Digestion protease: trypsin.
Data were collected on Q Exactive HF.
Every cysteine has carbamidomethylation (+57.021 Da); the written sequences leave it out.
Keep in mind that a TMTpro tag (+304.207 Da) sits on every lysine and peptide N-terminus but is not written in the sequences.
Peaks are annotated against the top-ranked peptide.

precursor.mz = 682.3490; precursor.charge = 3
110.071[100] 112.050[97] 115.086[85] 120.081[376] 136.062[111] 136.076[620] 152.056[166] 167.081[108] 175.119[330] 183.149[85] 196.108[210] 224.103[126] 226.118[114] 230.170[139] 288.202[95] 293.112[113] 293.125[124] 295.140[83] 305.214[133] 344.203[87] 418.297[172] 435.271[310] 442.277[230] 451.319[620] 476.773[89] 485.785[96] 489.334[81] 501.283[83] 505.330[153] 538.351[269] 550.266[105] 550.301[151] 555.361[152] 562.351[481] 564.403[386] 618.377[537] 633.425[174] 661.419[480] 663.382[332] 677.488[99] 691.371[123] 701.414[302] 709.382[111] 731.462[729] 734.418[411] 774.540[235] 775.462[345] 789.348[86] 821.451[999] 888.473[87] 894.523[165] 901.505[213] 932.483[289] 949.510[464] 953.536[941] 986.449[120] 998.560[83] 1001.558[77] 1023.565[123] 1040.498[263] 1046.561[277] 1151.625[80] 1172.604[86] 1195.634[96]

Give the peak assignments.
175.119: y1, 288.202: y2, 435.271: y3, 550.301: y4, 663.382: y5, 734.418: y6, 821.451: y7, 949.510: y8, 1046.561: y9, 418.297: b1, 505.330: b2, 562.351: b3, 661.419: b4, 775.462: b5, 932.483: y8-NH3, 1172.604: y11-H3PO4, 901.505: b7-H3PO4, 998.560: b8-H3PO4, 633.425: a4, 226.118: PQ internal, 120.081: imm. F, 305.214: whole tag

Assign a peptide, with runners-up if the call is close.
1. LSGVNGS[Phospho]PQSALDFIR | confident